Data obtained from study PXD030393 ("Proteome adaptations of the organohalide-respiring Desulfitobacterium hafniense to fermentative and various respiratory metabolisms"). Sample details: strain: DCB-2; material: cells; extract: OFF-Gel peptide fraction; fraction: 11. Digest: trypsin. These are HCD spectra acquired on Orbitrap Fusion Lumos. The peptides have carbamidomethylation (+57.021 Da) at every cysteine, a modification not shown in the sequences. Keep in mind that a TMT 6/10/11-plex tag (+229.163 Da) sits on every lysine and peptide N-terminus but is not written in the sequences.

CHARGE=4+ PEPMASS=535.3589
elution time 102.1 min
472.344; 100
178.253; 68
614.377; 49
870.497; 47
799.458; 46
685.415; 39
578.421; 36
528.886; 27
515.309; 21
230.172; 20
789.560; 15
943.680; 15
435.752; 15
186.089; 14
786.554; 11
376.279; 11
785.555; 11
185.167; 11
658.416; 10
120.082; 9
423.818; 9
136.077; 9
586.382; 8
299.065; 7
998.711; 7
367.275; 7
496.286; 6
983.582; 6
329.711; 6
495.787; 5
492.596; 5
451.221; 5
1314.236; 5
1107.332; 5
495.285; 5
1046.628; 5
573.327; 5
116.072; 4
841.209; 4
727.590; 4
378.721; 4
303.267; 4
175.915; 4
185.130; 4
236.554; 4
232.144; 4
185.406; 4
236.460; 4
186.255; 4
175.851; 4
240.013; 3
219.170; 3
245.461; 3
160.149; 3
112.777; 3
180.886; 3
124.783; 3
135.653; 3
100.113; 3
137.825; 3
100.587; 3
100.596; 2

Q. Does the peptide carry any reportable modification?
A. No reportable modification.

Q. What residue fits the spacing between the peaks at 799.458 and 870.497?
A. The observed gap, 71.039, agrees with the residue mass of alanine (A), 71.037.

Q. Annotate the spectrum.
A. 376.279 y1 +K, 367.275 y2^2+ +K, 423.818 y3^2+ +I, 943.680 y4 +P, 472.344 y4^2+, 528.886 y5^2+ +L, 578.421 y6^2+ +V, 515.309 b3 +VEG, 614.377 b4 +V, 685.415 b5 +A, 799.458 b6 +N, 870.497 b7 +A, 983.582 b8 +I, 586.382 a4, 185.130 internal AI, 186.089 internal AN, 230.172 intact tag

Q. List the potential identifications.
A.
#1 VEGVANAIVLPIKK, probability 99%